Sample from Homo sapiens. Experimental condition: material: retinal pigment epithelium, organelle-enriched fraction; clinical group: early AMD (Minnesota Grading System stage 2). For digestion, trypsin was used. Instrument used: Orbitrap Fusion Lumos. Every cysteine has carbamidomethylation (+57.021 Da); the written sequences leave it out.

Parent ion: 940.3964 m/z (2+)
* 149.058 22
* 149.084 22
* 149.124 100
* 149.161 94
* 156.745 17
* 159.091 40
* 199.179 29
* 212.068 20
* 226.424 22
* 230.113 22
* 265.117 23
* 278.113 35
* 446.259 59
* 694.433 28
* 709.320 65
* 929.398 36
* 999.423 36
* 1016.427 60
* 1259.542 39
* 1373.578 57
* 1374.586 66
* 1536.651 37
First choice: LLDDHDYGSWGNYNNP - very likely
PTMs: none
Elemental formula: C83H110N22O29
Error: -1.4 ppm
Bond coverage: 7 of 15
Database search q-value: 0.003
Species: Homo sapiens
Measured neutral mass: 1878.778 Da
Residues whose order the peaks leave open: L1-D6, Y7-G8, W10-G11, N15-P16
Annotated peaks: y_2 = 230.113; b_6 = 709.320; b_8 = 929.398; b_9 = 1016.427; b_11 = 1259.542; b_12 = 1373.578; b_13 = 1536.651; a_2 = 199.179; int NY = 278.113; Imm-W = 159.091; b_12 13C = 1374.586